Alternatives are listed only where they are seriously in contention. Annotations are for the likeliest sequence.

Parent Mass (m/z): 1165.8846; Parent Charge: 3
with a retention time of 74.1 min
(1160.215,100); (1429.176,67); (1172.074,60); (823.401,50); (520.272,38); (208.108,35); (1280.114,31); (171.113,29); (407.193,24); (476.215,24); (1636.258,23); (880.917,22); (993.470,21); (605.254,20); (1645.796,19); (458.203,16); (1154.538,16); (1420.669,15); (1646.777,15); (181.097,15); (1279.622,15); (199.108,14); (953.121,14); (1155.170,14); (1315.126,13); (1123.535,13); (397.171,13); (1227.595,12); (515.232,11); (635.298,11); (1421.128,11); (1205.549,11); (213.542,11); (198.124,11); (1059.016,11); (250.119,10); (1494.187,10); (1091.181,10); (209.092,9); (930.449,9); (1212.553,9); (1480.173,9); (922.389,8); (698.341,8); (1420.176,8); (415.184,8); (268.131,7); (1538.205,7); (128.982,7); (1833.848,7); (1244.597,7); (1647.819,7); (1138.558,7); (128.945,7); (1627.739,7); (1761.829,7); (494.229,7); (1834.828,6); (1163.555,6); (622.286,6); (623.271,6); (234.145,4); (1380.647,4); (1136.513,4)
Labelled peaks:
ion	m/z
internal-PT-CO	171.113
a2	181.097
internal-PT	199.108
b2	209.092
y2	234.145
b4	407.193
internal-PTSE	415.184
b5-H2O	476.215
b5	494.229
y5	520.272
b6-H2O	605.254
b6	623.271
y6	635.298
y15++	823.401
y16++	880.917
y17++	930.449
y9	993.470
y20++	1059.016
y21++	1123.535
precursor-NH3+++	1160.215
y22-NH3++	1163.555
y22++	1172.074
y11	1205.549
y23-NH3++	1227.595
y24++	1279.622
y24++ 13C	1280.114
y25++	1315.126
b28-NH3++	1480.173
y15	1645.796
Best candidate: [-17.0265]-QPPTSEPM[+15.9949]ASQPEGSLVDGQRVPDTAWDGTQSK (strong, 90%)
Modifications: cyclisation to pyroglutamate on the N-terminus and oxidation on M8
Monoisotopic mass: 3494.5896 Da
Error: +12.1 ppm
Explained intensity: 59%
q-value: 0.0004
From protein: Spectrin beta chain (Sptbn2, Q68FG2)
Position in protein: 2097-2129
Protein's organism: Mus musculus
Precursor neutral mass: 3494.632 Da
Order not shown by the fragments: Q1-P2, P3-T4, P7-M8, S10-Q11, G14-L16, G19-V22, P23-D24, T25-W27, G29-Q31, S32-K33

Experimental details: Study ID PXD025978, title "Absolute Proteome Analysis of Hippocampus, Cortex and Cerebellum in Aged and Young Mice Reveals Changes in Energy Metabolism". The sample was sourced from Mus musculus. The sample: strain: C57BL/10J; extract: SDS lysate, MED FASP LysC and trypsin digest. The digestion used trypsin. Acquisition: HCD on Q Exactive HF.